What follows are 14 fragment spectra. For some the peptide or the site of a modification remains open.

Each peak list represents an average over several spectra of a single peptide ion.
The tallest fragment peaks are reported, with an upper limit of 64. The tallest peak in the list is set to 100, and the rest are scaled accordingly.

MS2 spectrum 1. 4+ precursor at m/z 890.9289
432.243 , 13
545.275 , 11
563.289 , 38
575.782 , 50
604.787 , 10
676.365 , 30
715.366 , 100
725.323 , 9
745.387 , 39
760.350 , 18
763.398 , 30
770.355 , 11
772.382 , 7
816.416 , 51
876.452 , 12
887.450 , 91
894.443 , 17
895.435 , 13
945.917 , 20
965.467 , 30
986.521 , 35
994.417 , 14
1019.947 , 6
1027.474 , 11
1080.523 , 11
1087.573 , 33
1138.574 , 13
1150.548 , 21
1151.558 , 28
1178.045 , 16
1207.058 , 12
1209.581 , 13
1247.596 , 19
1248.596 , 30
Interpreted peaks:
432.243 → y4
715.366 → y6 +PW
816.416 → y7 +T
887.450 → y8 +A
986.521 → y9 +V
1087.573 → y10 +T
1247.596 → y11 +C(cam)
563.289 → b6
676.365 → b7 +L
763.398 → b8 +S
894.443 → b9 +M
965.467 → b10 +A
1150.548 → b12 +NA
575.782 → b12^2
760.350 → b16^2
1027.474 → b21^2
545.275 → b6-H2O
745.387 → b8-H2O
876.452 → b9-H2O
895.435 → b9 iso1
1151.558 → b12 iso1
What it could be:
1. HTAPGVLSMANAGPNTN(deam)GSQFFIC(cam)TVATPWLDGK (moderate, 70%)
2. HTAPGVLSMANAGPNTNGSQ(deam)FFIC(cam)TVATPWLDGK (very low, 5%)
3. HTAPGVLSMANAGPN(deam)TNGSQFFIC(cam)TVATPWLDGK (very low, 5%)

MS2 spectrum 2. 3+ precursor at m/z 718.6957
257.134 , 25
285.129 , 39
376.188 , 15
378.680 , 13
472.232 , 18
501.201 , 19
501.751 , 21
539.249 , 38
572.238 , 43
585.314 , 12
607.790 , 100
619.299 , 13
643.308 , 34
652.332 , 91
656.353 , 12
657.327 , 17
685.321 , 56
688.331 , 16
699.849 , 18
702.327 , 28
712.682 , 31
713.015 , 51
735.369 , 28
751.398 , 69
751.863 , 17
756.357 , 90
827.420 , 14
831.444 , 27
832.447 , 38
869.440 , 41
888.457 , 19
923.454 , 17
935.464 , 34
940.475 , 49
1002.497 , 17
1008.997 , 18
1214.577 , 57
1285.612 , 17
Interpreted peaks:
376.188 → y3 +SNR
539.249 → y4 +Y
652.332 → y5 +L
751.398 → y6 +V
888.457 → y7 +H
1002.497 → y8 +N
501.751 → y8^2
1214.577 → y10 +PD
607.790 → y10^2
1285.612 → y11 +A
643.308 → y11^2
699.849 → y12^2 +L
735.369 → y13^2 +A
827.420 → y15^2 +AI
935.464 → y17^2 +TD
1008.997 → y18^2 +F
285.129 → b2 +HF
501.201 → b4 +TD
572.238 → b5 +A
685.321 → b6 +I
756.357 → b7 +A
378.680 → b7^2
869.440 → b8 +L
940.475 → b9 +A
702.327 → b13^2
751.863 → b14^2 +V
257.134 → a2
657.327 → a6
712.682 → p-H2O^3
713.015 → p-NH3^3
What it could be:
1. HFTDAIALAPDNHVLYSNR (very high, 99%)

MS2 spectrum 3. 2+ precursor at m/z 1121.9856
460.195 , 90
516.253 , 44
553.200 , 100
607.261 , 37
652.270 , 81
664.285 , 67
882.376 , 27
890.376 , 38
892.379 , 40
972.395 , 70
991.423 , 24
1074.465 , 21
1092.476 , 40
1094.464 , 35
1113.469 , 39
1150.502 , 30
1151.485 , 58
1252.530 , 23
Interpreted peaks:
553.200 → y4
652.270 → y5 +V
882.376 → y7 +MV
1094.464 → y9 +PN(deam)
1151.485 → y10 +G
1252.530 → y11 +T
892.379 → y16^2
972.395 → y17^2 +C(cam)
460.195 → b3 +IWC(cam)
607.261 → b4 +F
664.285 → b5 +G
890.376 → b7 +PE
991.423 → b8 +T
1092.476 → b9 +T
1074.465 → b9-H2O
1113.469 → p-NH3^2
What it could be:
1. IWC(cam)FGPETTGPN(deam)MVVDMC(cam)K (very high, 99%)

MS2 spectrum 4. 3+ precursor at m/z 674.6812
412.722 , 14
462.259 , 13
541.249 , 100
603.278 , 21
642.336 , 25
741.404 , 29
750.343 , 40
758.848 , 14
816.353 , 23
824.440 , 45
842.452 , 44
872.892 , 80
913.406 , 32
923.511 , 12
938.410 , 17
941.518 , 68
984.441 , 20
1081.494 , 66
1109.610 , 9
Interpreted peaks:
603.278 → y5
750.343 → y6 +F
913.406 → y7 +Y
984.441 → y8 +A
1081.494 → y9 +P
541.249 → y9^2
642.336 → b6
741.404 → b7 +V
842.452 → b8 +T
941.518 → b9 +V
1109.610 → b11 +PA
824.440 → b8-H2O
412.722 → b8-H2O^2
923.511 → b9-H2O
462.259 → b9-H2O^2
What it could be:
1. KIN(deam)DAVVTVPAYFNDAQR (high, 90%)

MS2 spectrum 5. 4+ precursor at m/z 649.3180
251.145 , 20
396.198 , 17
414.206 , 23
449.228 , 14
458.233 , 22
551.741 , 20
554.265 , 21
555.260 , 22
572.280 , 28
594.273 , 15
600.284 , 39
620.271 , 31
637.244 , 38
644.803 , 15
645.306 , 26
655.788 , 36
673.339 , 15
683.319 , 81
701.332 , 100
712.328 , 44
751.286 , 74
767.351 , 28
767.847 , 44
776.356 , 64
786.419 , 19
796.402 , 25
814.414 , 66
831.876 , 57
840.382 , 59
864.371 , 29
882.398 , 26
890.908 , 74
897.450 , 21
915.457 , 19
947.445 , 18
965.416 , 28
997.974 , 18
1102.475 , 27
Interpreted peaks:
637.244 → y5
751.286 → y6 +N
864.371 → y7 +I
965.416 → y8 +T
1102.475 → y9 +H
551.741 → y9^2
620.271 → y10^2 +H
655.788 → y11^2 +A
712.328 → y12^2 +L
776.356 → y13^2 +Q
840.382 → y14^2 +Q
890.908 → y15^2 +T
594.273 → y15^3
947.445 → y16^2 +L
997.974 → y17^2 +T
251.145 → b2 +HL
414.206 → b3 +Y
600.284 → b4 +W
701.332 → b5 +T
814.414 → b6 +L
915.457 → b7 +T
458.233 → b7^2
767.351 → y13-H2O^2
767.847 → y13-NH3^2
831.876 → y14-NH3^2
882.398 → y15-NH3^2
396.198 → b3-H2O
683.319 → b5-H2O
796.402 → b6-H2O
897.450 → b7-H2O
449.228 → b7-H2O^2
673.339 → a5
786.419 → a6
644.803 → p-H2O^4
What it could be:
1. HLYWTLTQQLAHHTINGC(cam)NMR (very high, 99%)

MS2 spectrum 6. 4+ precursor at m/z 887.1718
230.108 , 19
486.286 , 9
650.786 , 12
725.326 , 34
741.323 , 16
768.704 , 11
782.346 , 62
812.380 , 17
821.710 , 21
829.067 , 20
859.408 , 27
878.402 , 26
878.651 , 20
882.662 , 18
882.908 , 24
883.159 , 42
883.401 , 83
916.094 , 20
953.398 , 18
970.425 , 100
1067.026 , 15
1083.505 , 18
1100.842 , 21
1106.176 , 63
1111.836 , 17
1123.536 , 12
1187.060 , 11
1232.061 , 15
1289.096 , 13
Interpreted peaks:
230.108 → y2 +PN
725.326 → y6
782.346 → y7 +G
883.401 → y8 +T
970.425 → y9 +S
1083.505 → y10 +I
650.786 → y12^2 +GC(cam)
486.286 → b5
1123.536 → b21^2
1232.061 → b23^2 +GC(cam)
821.710 → b23^3
859.408 → b24^3 +I
1106.176 → b31^3
953.398 → y9-NH3
882.662 → p-H2O^4
882.908 → p-NH3^4
883.159 → p-NH3^4 iso1
What it could be:
1. ITGLTPGLHGFHLHEFGDTTNGC(cam)ISTGPHFNPN (high, 90%)

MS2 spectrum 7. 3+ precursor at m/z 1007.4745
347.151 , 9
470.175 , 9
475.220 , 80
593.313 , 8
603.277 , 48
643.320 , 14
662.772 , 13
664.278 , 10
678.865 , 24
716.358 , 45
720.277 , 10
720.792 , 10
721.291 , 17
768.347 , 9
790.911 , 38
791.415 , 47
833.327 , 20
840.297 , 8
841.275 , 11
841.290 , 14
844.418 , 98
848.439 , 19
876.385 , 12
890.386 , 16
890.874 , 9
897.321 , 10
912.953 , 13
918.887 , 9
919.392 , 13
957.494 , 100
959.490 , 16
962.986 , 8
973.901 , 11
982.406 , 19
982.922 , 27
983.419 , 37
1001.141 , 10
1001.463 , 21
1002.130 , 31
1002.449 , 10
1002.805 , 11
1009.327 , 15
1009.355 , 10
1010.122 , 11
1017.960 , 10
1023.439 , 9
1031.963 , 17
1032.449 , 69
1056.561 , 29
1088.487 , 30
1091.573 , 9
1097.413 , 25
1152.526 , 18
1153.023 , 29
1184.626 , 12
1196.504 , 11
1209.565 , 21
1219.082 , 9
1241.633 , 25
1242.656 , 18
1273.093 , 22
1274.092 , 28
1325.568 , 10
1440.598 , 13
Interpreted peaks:
475.220 → y4
603.277 → y5 +Q
716.358 → y6 +L
844.418 → y7 +Q
957.494 → y8 +I
1056.561 → y9 +V
1184.626 → y10 +Q
1241.633 → y11 +G
790.911 → y14^2 +PEL
848.439 → y15^2 +D
912.953 → y16^2 +Q(deam)
840.297 → b6
897.321 → b7 +G
1097.413 → b9 +TV
1196.504 → b10 +V
1325.568 → b11 +Q(deam)
1440.598 → b12 +D
720.792 → b12^2
890.386 → b15^2 +PEL
918.887 → b16^2 +G
982.922 → b17^2 +Q
1032.449 → b18^2 +V
1153.023 → b20^2 +IQ
1209.565 → b21^2 +L
973.901 → b17-H2O^2
1023.439 → b18-H2O^2
1001.463 → p-H2O^3
721.291 → b12^2 iso1
791.415 → y14^2 iso1
890.874 → b15^2 iso1
919.392 → b16^2 iso1
983.419 → b17^2 iso1
1242.656 → y11 iso1
What it could be:
1. KEFC(cam)C(cam)N(deam)GTVVQ(deam)DPELGQVIQLQGDQR (very high, 99%)

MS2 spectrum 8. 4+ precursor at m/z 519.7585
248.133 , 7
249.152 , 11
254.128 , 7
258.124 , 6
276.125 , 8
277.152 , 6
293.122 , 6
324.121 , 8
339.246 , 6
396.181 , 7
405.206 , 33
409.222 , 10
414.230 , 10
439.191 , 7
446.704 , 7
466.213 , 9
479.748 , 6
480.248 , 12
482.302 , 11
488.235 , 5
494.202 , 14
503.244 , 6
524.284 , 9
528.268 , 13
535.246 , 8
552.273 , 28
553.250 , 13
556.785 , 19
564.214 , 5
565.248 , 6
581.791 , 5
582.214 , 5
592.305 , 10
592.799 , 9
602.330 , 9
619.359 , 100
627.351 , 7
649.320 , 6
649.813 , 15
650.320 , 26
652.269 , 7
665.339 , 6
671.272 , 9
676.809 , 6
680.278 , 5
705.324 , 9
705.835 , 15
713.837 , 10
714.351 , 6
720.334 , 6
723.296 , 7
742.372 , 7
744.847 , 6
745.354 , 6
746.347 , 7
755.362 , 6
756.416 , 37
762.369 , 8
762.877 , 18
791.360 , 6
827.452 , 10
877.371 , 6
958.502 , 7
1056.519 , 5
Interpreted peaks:
409.222 → y3 +RPH
619.359 → y5 +PI
756.416 → y6 +H
827.452 → y7 +A
414.230 → y7^2
958.502 → y8 +M
479.748 → y8^2
528.268 → y9^2 +P
556.785 → y10^2 +G
592.305 → y11^2 +A
649.813 → y12^2 +D
714.351 → y13^2 +Q(deam)
762.877 → y14^2 +P
277.152 → b2 +IY
405.206 → b3 +Q
552.273 → b4 +F
649.320 → b5 +P
602.330 → y5-NH3
705.324 → y13-H2O^2
705.835 → y13-NH3^2
535.246 → b4-NH3
720.334 → b13-H2O^2
249.152 → a2
524.284 → a4
439.191 → YQF internal
592.799 → y11^2 iso1
What it could be:
1. IYQFPQ(deam)DAGPMAHPIRPH (high, 95%)

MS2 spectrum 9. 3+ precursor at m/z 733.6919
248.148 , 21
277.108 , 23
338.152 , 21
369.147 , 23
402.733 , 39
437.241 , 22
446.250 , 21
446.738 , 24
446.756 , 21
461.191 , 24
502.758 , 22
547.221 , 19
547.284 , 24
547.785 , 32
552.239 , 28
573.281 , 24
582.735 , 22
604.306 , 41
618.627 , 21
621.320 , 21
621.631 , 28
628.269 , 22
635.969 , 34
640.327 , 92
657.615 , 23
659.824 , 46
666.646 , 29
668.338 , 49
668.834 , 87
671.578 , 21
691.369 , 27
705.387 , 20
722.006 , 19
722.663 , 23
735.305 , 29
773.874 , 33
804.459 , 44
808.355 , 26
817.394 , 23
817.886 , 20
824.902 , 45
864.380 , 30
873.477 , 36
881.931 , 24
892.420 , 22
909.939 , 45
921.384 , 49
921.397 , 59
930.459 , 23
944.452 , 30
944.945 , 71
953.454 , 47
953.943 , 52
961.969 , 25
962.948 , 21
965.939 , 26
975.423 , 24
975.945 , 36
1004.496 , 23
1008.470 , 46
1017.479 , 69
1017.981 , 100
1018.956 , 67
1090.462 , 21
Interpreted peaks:
552.239 → y5
864.380 → y8 +PNT
921.397 → y9 +G
691.369 → b7
804.459 → b8 +L
402.733 → b8^2
446.250 → b9^2 +S
547.284 → b11^2 +MA
604.306 → b12^2 +N
668.338 → b14^2 +AG
773.874 → b16^2 +PN
909.939 → b19^2 +TNG
953.454 → b20^2 +S
1017.479 → b21^2 +Q
277.108 → y2-NH3
248.148 → b2-H2O
873.477 → b9-H2O
437.241 → b9-H2O^2
502.758 → b10-H2O^2
659.824 → b14-NH3^2
944.452 → b20-H2O^2
944.945 → b20-NH3^2
1008.470 → b21-H2O^2
446.756 → b9^2 iso1
547.785 → b11^2 iso1
953.943 → b20^2 iso1
1017.981 → b21^2 iso1
What it could be:
1. KHTAPGVLSMANAGPNTNGSQF (very high, 99%)

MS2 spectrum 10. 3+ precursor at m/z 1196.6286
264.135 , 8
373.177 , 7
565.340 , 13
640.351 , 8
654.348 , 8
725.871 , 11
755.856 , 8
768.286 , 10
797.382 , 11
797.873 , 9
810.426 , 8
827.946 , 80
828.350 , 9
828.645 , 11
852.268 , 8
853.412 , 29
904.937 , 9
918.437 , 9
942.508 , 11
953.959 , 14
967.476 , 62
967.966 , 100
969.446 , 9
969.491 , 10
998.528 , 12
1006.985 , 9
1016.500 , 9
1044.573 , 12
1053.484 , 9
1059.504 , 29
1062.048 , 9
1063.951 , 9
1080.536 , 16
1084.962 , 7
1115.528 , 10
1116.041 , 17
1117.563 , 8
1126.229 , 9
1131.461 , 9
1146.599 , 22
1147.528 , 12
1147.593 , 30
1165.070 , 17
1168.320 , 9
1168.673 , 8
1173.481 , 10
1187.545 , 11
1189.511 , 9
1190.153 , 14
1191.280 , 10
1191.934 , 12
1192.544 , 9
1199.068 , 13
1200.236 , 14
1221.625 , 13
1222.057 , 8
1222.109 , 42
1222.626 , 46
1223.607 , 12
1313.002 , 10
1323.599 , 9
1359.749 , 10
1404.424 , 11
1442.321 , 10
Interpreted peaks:
1146.599 → y10
827.946 → y15^2
998.528 → y18^2 +IEV
373.177 → b3 +IVC(cam)
853.412 → b15^2
967.476 → b17^2 +EV
1115.528 → b20^2 +PQA
1165.070 → b21^2 +V
1221.625 → b22^2 +L
1006.985 → b18-H2O^2
967.966 → b17^2 iso1
1116.041 → b20^2 iso1
1147.593 → y10 iso1
What it could be:
1. IVC(cam)ANC(cam)HLANKPVDIEVPQAVLPDTVFEAVLR (low, 60%)

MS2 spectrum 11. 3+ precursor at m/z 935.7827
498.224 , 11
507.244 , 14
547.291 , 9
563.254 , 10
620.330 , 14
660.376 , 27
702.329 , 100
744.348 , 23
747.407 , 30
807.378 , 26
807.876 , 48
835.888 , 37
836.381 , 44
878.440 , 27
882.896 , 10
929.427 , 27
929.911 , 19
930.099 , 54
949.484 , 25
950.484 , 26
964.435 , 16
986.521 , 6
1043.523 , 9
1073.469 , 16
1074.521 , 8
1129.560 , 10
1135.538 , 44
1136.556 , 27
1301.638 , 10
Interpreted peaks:
507.244 → y4
620.330 → y5 +I
1129.560 → y9
807.378 → y14^2
835.888 → y15^2 +G
964.435 → y18^2 +AN(deam)A
1073.469 → y20^2 +SM
547.291 → b6
660.376 → b7 +L
747.407 → b8 +S
878.440 → b9 +M
949.484 → b10 +A
1135.538 → b12 +N(deam)A
702.329 → b15^2 +GPN
744.348 → b16-NH3^2
930.099 → p-NH3^3
807.876 → y14^2 iso1
836.381 → y15^2 iso1
950.484 → b10 iso1
1136.556 → b12 iso1
What it could be:
1. HVGPGVLSMAN(deam)AGPNTN(deam)GSQFFIC(cam)TVK (moderate, 70%)
2. HVGPGVLSMAN(deam)AGPNTNGSQ(deam)FFIC(cam)TVK (very low, 5%)
3. HVGPGVLSMANAGPN(deam)TN(deam)GSQFFIC(cam)TVK (very low, 5%)
4. HVGPGVLSMAN(deam)AGPN(deam)TNGSQFFIC(cam)TVK (very low, 5%)

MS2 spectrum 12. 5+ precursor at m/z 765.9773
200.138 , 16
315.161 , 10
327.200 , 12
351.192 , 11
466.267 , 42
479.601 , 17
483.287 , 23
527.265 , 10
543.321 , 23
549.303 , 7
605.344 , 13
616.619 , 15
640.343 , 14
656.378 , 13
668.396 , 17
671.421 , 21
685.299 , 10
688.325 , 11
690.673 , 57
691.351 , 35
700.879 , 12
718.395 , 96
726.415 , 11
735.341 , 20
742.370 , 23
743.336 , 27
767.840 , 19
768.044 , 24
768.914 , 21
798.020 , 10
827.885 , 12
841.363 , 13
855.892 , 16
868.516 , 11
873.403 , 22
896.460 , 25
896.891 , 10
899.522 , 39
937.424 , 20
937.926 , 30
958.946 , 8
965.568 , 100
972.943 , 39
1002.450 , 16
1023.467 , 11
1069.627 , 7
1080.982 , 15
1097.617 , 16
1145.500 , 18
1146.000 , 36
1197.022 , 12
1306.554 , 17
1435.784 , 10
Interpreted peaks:
668.396 → y6
868.516 → y8 +LS
965.568 → y9 +P
483.287 → y9^2
605.344 → y11^2 +LM
1435.784 → y13 +PE
718.395 → y13^2
768.914 → y14^2 +T
527.265 → b10^2
688.325 → b13^2 +QGH
855.892 → b16^2 +MFG
937.424 → b17^2 +Y
972.943 → b18^2 +A
1023.467 → b19^2 +T
1080.982 → b20^2 +D
1145.500 → b21^2 +E
937.926 → b17^2 iso1
1146.000 → b21^2 iso1
What it could be:
1. KRPEEIGAGDQGHMFGYATDETPELMPLSHVLATK (high, 90%)

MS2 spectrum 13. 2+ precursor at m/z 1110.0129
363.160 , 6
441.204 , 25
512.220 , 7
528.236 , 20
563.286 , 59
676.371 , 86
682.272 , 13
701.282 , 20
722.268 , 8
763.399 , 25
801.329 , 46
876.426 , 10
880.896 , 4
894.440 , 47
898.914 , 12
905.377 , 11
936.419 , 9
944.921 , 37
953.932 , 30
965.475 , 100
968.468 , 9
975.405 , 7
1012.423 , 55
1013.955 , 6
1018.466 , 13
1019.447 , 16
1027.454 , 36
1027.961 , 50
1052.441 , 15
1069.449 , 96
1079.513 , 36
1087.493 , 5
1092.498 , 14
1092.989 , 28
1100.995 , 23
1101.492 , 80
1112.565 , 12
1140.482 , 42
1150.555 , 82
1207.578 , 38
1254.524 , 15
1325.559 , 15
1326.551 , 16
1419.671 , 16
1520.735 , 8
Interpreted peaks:
441.204 → y3 +QFF
528.236 → y4 +S
801.329 → y7 +TN(deam)G
1012.423 → y9 +PN
1069.449 → y10 +G
1140.482 → y11 +A
1254.524 → y12 +N
1325.559 → y13 +A
563.286 → b6
676.371 → b7 +L
763.399 → b8 +S
894.440 → b9 +M
965.475 → b10 +A
1079.513 → b11 +N
1150.555 → b12 +A
1207.578 → b13 +G
953.932 → b20^2
1027.454 → b21^2 +F
682.272 → y6-H2O
876.426 → b9-H2O
880.896 → b19-H2O^2
944.921 → b20-H2O^2
1018.466 → b21-H2O^2
1100.995 → p-H2O^2
1101.492 → p-NH3^2
363.160 → SQF internal
1027.961 → b21^2 iso1
1326.551 → y13 iso1
What it could be:
1. HTAPGVLSMANAGPNTN(deam)GSQFF (low, 55%)
2. HTAPGVLSMANAGPN(deam)TNGSQFF (low, 45%)

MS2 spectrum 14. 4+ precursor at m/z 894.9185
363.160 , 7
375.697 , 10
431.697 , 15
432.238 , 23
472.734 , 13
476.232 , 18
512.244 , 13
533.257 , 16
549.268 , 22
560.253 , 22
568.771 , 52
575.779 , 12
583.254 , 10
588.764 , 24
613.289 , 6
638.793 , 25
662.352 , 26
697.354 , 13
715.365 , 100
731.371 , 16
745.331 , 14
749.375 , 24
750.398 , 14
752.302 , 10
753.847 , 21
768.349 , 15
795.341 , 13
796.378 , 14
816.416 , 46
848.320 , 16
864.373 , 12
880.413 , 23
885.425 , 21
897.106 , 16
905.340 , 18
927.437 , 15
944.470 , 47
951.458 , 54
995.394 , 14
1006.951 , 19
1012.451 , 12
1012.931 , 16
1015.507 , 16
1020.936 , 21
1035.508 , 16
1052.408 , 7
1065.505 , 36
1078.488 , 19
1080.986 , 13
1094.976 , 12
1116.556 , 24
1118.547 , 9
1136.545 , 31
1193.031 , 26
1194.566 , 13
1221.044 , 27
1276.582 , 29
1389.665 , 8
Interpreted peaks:
432.238 → y4
715.365 → y6 +PW
816.416 → y7 +T
944.470 → y8 +Q
472.734 → y8^2
1015.507 → y9 +A
1116.556 → y10 +T
1276.582 → y11 +C(cam)
638.793 → y11^2
1389.665 → y12 +I
1221.044 → y22^2
549.268 → b6
662.352 → b7 +L
749.375 → b8 +S
880.413 → b9 +M
951.458 → b10 +A
476.232 → b10^2
1065.505 → b11 +N
533.257 → b11^2
1136.545 → b12 +A
568.771 → b12^2
753.847 → b16^2
1020.936 → b21^2
697.354 → y6-H2O
927.437 → y8-NH3
731.371 → b8-H2O
560.253 → b12-NH3^2
588.764 → b13-NH3^2
745.331 → b16-NH3^2
363.160 → SQF internal
512.244 → PWLD internal
What it could be:
1. HTGPGVLSMANAGPDTN(deam)GSQFFIC(cam)TAQTPWLDGK (high, 90%)
2. HTGPGVLSMANAGPDTNGSQ(deam)FFIC(cam)TAQTPWLDGK (very low, 5%)

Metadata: Organism: Zea mays. Spectra were acquired by CID fragmentation.